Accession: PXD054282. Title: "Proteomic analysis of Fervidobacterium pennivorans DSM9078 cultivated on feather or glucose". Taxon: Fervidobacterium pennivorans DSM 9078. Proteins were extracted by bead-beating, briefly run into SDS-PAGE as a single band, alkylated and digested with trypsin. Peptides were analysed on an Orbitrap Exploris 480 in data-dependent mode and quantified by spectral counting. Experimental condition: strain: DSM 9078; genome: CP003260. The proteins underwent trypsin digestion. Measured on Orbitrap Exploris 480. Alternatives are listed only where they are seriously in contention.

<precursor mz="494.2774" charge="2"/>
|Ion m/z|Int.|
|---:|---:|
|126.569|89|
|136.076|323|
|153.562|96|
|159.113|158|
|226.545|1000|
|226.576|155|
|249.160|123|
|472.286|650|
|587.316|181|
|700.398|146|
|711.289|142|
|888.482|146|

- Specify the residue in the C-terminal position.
  R, that is, arginine.

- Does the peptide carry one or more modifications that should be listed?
  No modifications to list.

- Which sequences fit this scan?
  VSTLDPTVR (prob. 99%)

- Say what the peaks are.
  472.286: y4 | 587.316: y5 | 700.398: y6 | 888.482: y8 | 159.113: a2

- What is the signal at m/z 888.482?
  m/z: 888.482 | Ion: y8 | Description: the last 8 residues (STLDPTVR), charge 1+